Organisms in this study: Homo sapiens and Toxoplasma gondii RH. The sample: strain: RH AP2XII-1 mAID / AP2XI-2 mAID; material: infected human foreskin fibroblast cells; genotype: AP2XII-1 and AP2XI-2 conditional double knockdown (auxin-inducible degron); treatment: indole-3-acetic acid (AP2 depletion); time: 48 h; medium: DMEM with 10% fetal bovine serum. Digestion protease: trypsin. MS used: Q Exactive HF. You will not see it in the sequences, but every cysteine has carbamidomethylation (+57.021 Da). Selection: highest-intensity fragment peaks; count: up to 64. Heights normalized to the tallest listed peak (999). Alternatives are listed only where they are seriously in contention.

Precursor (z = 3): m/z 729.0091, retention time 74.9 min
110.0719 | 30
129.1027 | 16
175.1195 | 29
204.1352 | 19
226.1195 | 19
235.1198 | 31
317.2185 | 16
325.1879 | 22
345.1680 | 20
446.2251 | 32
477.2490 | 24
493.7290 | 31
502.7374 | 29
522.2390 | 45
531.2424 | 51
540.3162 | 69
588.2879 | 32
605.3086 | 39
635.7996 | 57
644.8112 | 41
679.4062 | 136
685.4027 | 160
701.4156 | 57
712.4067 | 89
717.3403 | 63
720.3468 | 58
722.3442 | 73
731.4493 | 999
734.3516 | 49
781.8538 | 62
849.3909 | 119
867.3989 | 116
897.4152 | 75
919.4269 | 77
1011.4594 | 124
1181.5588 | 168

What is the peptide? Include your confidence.
HPQVFEEHGLNYEQCLGK
Estimated probability: 0.99

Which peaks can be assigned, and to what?
110.0719 (imm. H); 129.1027 (y1-18); 204.1352 (y2); 226.1195 (int. PQ); 235.1198 (b2); 317.2185 (y3); 325.1879 (int. PQV); 345.1680 (b3-18); 477.2490 (y4); 493.7290 (b8-18^2); 502.7374 (b8^2); 522.2390 (b9-18^2); 531.2424 (b9^2); 588.2879 (y5-17); 605.3086 (y5); 635.7996 (b11-18^2); 644.8112 (b11^2); 717.3403 (b12-18^2); 720.3468 (b6-18); 734.3516 (y6); 781.8538 (b13-18^2); 849.3909 (b7-18); 867.3989 (b7); 897.4152 (y7); 1011.4594 (y8); 1181.5588 (y10)